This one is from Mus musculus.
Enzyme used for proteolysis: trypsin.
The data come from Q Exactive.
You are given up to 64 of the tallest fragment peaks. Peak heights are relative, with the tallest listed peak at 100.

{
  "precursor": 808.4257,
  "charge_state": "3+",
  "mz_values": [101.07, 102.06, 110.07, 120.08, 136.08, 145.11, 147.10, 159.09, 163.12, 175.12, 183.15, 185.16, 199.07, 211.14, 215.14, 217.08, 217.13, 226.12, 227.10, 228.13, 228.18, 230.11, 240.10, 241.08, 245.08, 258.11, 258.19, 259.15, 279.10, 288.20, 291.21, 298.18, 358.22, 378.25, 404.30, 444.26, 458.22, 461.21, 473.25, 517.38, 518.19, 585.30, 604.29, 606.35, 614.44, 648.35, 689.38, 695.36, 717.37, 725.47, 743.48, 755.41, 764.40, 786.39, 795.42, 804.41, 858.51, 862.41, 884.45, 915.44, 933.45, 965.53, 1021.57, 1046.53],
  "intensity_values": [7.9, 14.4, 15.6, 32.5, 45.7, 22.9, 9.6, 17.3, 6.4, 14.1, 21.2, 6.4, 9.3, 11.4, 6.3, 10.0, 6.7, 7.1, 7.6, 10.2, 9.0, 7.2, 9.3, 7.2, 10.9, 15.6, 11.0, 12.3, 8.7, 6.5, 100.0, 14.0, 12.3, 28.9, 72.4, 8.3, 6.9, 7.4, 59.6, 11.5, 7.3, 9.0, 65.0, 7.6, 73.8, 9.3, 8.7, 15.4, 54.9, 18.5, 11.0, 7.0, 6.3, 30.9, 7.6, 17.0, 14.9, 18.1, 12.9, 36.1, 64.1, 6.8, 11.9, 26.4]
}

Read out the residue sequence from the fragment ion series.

Neutral precursor mass: 2422.255 Da, from m/z 808.4257 at charge 3+.

Start at 19.018 (water plus a proton) and follow the y series from the C-terminus:
y1 291.21: +272.19 = K(+144.10)
y2 404.30: +113.09 = L/I
y3 517.38: +113.08 = L/I
y4 614.44: +97.06 = P
y5 743.48: +129.04 = E
y6 858.51: +115.03 = D
y7 1021.57: +163.06 = Y
MH+ minus the last y ion: 1401.69 = residues left unassigned

b ladder as read from the N-terminus, with a proton (1.007) as the base:
b1 259.15: +258.14 = N with the terminal +144.10
b2 358.22: +99.07 = V
b3 473.25: +115.03 = D
b4 604.29: +131.04 = M
b5 717.37: +113.08 = L/I
b6 804.41: +87.04 = S
b7 933.45: +129.04 = E
b8 1046.53: +113.08 = L/I

Given the precursor mass, the b ion at 1046.53 and the y ion at 1021.57 break bonds that are 356.17 apart: residues left unassigned

That gives [+144.1021]-NVDMLSEL[356.17 Da]YDEPLLK[+144.1021]; these steps do not settle the rest. Each L may be isoleucine.

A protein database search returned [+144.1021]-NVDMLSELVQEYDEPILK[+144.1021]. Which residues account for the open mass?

The gap of 356.17 is VQE, calculated 356.170.
The whole peptide comes to 2422.255 Da, against 2422.255 measured.

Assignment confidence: very strong, 99%
Assignments: 101.07 [imm(Q)] | 102.06 [imm(E)] | 136.08 [imm(Y)] | 145.11 [tag ion] | 183.15 [int PI-CO] | 199.07 [int SE-H2O] | 211.14 [int PI] | 217.08 [int SE] | 227.10 [int EP] | 228.13 [int VQ] | 230.11 [int QE-CO] | 240.10 [int QE-H2O] | 245.08 [int DE] | 258.11 [int QE] | 259.15 [b1] | 279.10 [int YD] | 291.21 [y1] | 358.22 [b2] | 404.30 [y2] | 473.25 [b3] | 517.38 [y3] | 604.29 [b4] | 614.44 [y4] | 689.38 [y10++] | 717.37 [b5] | 725.47 [y5-H2O] | 743.48 [y5] | 786.39 [b6-H2O] | 804.41 [b6] | 858.51 [y6] | 915.44 [b7-H2O] | 933.45 [b7] | 1021.57 [y7] | 1046.53 [b8]